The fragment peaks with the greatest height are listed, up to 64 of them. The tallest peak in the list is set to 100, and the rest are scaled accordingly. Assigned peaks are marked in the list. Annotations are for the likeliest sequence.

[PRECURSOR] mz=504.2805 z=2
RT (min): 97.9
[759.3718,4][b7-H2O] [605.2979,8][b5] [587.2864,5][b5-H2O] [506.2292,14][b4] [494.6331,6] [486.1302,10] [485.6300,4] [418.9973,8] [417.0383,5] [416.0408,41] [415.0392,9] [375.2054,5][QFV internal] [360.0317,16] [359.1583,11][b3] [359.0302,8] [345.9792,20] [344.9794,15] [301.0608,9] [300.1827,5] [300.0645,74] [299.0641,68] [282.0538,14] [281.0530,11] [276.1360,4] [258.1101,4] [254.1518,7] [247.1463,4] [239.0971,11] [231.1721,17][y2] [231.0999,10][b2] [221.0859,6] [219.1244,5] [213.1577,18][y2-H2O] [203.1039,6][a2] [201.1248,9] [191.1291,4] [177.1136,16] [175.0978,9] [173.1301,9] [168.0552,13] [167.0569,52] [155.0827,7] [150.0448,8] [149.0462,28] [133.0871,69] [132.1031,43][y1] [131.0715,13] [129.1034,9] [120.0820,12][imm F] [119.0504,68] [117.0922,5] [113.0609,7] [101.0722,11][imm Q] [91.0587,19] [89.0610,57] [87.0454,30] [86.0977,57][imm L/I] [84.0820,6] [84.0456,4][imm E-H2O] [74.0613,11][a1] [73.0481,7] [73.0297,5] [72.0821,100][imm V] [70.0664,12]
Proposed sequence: TEQFVATVL
Conf.: 99%
Alternatives: -
PTMs: none
Elemental formula: C46H74N10O15
Error: +12.8 ppm
Matched intensity: 29%
Cleavages seen: 6 of 8
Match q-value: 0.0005
Protein match: Integrator complex assembly factor BRAT1 (BRAT1, Q6PJG6)
Taxon: Homo sapiens
Neutral mass: 1006.546 Da
Residues the ladder does not order: T1-E2, A6-T7

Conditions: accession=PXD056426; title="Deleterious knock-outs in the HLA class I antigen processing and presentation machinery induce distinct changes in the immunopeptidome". The sample was obtained from Homo sapiens. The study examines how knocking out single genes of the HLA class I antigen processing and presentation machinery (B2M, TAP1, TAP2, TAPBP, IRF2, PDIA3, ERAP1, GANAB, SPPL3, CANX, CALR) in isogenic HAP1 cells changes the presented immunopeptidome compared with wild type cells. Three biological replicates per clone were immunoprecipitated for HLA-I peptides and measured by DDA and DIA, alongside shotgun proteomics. Enzyme field: none; sample not digested. For these measurements the instrument was Q Exactive HF and fragmentation was done by HCD.